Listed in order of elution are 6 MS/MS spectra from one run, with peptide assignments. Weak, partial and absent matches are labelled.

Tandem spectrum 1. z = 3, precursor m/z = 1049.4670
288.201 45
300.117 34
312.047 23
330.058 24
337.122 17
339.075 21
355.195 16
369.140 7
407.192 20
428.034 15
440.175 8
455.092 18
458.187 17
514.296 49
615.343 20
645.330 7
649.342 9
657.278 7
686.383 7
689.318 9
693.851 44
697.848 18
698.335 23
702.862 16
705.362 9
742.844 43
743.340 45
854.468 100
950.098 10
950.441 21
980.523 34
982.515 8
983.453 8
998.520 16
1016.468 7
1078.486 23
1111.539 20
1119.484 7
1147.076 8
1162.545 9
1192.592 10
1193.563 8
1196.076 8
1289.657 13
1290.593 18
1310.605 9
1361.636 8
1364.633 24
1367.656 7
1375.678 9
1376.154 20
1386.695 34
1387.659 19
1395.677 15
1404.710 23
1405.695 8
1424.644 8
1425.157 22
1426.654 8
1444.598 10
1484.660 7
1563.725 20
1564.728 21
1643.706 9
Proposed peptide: AQPSDSAPEKGNKS(+79.97)PSPPPDGS(+79.97)PAATPEIR selected as M+1
Assignment confidence: 45%
Could also be: AQPSDSAPEKGNKSPS(+79.97)PPPDGS(+79.97)PAATPEIR selected as M+1 (prob. 40%)
From protein: Myc box-dependent-interacting protein 1 (Bin1, O08839) | Observed mass: 3145.379 Da (M+1 peak)
Marked peaks for the first candidate: 854.468 (y8); 514.296 (y4); 288.201 (y2); 743.340 (y14++ 13C); 693.851 (y14-H3PO4++); 742.844 (y14++); 980.523 (y10-H3PO4); 1386.695 (y14-H3PO4); 300.117 (PSD internal); 1078.486 (y10); 1425.157 (y28-H3PO4++ 13C); 1564.728 (b16-H3PO4 13C); 407.192 (PPPD internal); 615.343 (y5); 1563.725 (b16-H3PO4); 458.187 (PSDSA internal); 355.195 (PEK internal); 1289.657 (y13-H3PO4); 1192.592 (y12-H3PO4); 1310.605 (b13); 1643.706 (b16-H2O); 1196.076 (y23-H3PO4++); 1424.644 (y28-H3PO4++); 657.278 (b7); 686.383 (y6); 645.330 (y13-H3PO4++); 1484.660 (y14); 1016.468 (parent-H3PO4+++)

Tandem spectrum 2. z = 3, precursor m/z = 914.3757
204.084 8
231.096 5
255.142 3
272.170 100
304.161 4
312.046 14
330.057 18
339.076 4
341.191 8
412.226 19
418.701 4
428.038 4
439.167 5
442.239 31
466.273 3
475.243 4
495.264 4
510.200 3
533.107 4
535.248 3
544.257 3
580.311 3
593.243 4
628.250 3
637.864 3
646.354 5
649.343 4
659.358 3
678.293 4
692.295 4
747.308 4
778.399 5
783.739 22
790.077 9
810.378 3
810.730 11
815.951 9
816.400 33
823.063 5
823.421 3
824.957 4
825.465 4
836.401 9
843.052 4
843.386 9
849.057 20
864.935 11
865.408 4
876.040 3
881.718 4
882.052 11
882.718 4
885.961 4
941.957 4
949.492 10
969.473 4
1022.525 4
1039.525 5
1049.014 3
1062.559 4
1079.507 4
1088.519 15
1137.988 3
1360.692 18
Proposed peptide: ARVDHGAEIITQS(+79.97)PS(+79.97)RSS(+79.97)VAS(+79.97)PR
Assignment confidence: 35%
Could also be: ARVDHGAEIITQS(+79.97)PSRS(+79.97)S(+79.97)VAS(+79.97)PR (prob. 25%); ARVDHGAEIITQS(+79.97)PS(+79.97)RS(+79.97)SVAS(+79.97)PR (prob. 15%)
Observed mass: 2740.105 Da
Marked peaks for the first candidate: 272.170 (y2); 442.239 (b4); 412.226 (y4-H3PO4); 1360.692 (b13-H3PO4); 882.052 (parent-H3PO4+++ 13C); 949.492 (b9); 836.401 (b8); 341.191 (y3-H3PO4); 439.167 (y3); 475.243 (b9++); 418.701 (b8++); 1062.559 (b10); 881.718 (parent-H3PO4+++); 593.243 (y10-H3PO4++); 678.293 (y6-H3PO4); 255.142 (y2-NH3); 510.200 (y4)

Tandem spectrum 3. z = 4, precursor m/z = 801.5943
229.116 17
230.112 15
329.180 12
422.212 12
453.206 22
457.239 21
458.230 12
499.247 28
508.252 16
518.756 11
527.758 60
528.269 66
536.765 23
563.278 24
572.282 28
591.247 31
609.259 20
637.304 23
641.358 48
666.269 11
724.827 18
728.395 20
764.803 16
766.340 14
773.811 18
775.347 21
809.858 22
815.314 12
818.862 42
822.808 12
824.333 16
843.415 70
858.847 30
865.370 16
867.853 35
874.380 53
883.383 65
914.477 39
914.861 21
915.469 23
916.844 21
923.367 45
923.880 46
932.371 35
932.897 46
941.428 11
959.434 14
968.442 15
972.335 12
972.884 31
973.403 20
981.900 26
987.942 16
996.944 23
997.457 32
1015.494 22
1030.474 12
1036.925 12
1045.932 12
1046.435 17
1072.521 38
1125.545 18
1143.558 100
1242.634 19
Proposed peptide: KAEGAALSN(+0.98)ATGAVESTSQAGDRGS(+79.97)VSS(+79.97)YDR
Assignment confidence: 90%
From protein: Protein kinase C and casein kinase substrate in neurons protein 1 (Pacsin1, Q9Z0W5) | Observed mass: 3202.348 Da | Order not fixed by the main ion series: K1-E3, G4-A5, A10-T11, S16-T17, S18-S28, Y29-R31
Marked peaks: 1143.558 (b13); 843.415 (b9); 528.269 (b6); 527.758 (b12-H2O++); 641.358 (b7); 1072.521 (b12); 867.853 (y16-H3PO4++); 932.371 (y17-H3PO4++); 499.247 (b11-H2O++); 572.282 (b13++); 981.900 (y18-H3PO4++); 563.278 (b13-H2O++); 536.765 (b12++); 1015.494 (b11); 453.206 (y3); 916.844 (y16++); 457.239 (b5); 728.395 (b8); 609.259 (y5-H3PO4); 1242.634 (b14); 1125.545 (b13-H2O); 773.811 (y14-H3PO4++); 1046.435 (y20-H3PO4++ 13C); 229.116 (VE internal); 508.252 (b11++); 824.333 (y15-H3PO4++); 230.112 (ATG internal); 422.212 (b9++); 822.808 (y14++); 329.180 (b3); 1045.932 (y20-H3PO4++); 666.269 (y12-H3PO4++)

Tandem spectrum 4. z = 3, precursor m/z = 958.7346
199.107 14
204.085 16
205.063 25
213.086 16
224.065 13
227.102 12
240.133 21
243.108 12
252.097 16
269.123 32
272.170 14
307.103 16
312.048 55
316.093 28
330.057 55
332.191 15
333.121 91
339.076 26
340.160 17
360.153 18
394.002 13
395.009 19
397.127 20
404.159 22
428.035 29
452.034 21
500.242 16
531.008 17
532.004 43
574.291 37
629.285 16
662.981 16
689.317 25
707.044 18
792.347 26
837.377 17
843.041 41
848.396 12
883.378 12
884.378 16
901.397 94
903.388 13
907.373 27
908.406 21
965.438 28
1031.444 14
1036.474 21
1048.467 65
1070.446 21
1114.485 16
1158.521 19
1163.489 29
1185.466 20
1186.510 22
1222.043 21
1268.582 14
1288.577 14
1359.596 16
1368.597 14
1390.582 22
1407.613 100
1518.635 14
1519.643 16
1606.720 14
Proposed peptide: M(+15.99)GQAGSTIS(+79.97)NSHAQPFDFPDDNQNAK selected as M+1
Assignment confidence: 30%
Could also be: M(+15.99)GQAGSTISNS(+79.97)HAQPFDFPDDNQNAK selected as M+1 (prob. 25%); M(+15.99)GQAGST(+79.97)ISNSHAQPFDFPDDNQNAK selected as M+1 (prob. 20%); M(+15.99)GQAGS(+79.97)TISNSHAQPFDFPDDNQNAK selected as M+1 (prob. 10%)
From protein: Gap junction alpha-1 protein (Gja1, P08050) | Observed mass: 2873.182 Da (M+1 peak)
Marked peaks for the first candidate: 1407.613 (y12); 901.397 (y8); 333.121 (b3); 1048.467 (y9); 574.291 (y5); 269.123 (b3-CH4SO); 1163.489 (y10); 316.093 (b3-NH3); 689.317 (y6); 205.063 (b2); 404.159 (b4); 1390.582 (y12-NH3); 1222.043 (y23-H3PO4++); 360.153 (PFD internal); 340.160 (b4-CH4SO); 213.086 (PD internal); 884.378 (y8-NH3); 1519.643 (y13-NH3 13C); 332.191 (y3); 1031.444 (y9-NH3); 1368.597 (b14-H3PO4); 1518.635 (y13-NH3); 1606.720 (y14); 883.378 (y8-H2O); 243.108 (NQ internal)

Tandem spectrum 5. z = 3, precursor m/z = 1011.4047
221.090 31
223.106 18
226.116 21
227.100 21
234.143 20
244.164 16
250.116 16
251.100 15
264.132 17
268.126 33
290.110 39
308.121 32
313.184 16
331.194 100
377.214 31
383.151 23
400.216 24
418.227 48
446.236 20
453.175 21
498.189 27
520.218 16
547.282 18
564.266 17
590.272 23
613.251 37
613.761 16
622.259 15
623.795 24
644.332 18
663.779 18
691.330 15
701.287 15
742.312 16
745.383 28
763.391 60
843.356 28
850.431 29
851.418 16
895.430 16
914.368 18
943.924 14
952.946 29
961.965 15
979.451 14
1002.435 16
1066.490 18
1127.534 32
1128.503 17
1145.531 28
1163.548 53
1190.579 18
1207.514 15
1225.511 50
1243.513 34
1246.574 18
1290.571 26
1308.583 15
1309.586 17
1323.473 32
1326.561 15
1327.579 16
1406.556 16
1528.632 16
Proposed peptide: GYSYFTGS(+79.97)SPPLS(+79.97)PST(+79.97)PSESPTFSPSK
Assignment confidence: 55%
Could also be: GYSYFTGSS(+79.97)PPLS(+79.97)PS(+79.97)TPSESPTFSPSK (prob. 10%); GYSYFTGSSPPLS(+79.97)PS(+79.97)T(+79.97)PSESPTFSPSK (prob. 5%)
Observed mass: 3031.192 Da
Marked peaks for the first candidate: 331.194 (y3); 763.391 (y7); 1163.548 (y11); 418.227 (y4); 290.110 (b3-H2O); 308.121 (b3); 221.090 (b2); 1145.531 (y11-H2O); 745.383 (y7-H2O); 623.795 (y12-H3PO4++); 400.216 (y4-H2O); 453.175 (b4-H2O); 234.143 (y2); 223.106 (YS-CO internal); 663.779 (y12-H2O++); 1066.490 (y10); 547.282 (y5-H2O); 1246.574 (y12-H3PO4); 313.184 (y3-H2O); 1528.632 (y14); 1406.556 (y25++); 251.100 (YS internal); 701.287 (b6-H2O)

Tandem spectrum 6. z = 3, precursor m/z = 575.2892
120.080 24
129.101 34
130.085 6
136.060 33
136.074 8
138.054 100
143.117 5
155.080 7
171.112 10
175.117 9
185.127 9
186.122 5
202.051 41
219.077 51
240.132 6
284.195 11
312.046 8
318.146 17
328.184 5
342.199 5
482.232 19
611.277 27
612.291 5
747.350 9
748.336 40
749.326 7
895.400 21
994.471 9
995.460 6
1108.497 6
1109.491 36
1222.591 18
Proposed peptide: AM(+15.99)VALIDVFHQ(+0.98)YSGR
Assignment confidence: 99%
Observed mass: 1722.846 Da | Order not fixed by the main ion series: A1-M2, A4-L5, Y12-G14
Marked peaks: 219.077 (b2); 748.336 (y6); 1109.491 (y9); 611.277 (y5); 120.080 (F immonium); 895.400 (y7); 482.232 (y4); 1222.591 (y10); 318.146 (b3); 284.195 (VAL internal); 171.112 (VA internal); 994.471 (y8); 185.127 (AL internal); 175.117 (y1); 136.074 (Y immonium); 155.080 (b2-CH4SO); 342.199 (LID internal); 143.117 (VA-CO internal); 328.184 (IDV internal)

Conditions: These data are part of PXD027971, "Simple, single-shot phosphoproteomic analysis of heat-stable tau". The study covers Macaca mulatta and Rattus norvegicus. Digested with trypsin. Mass spectrometer: Q Exactive.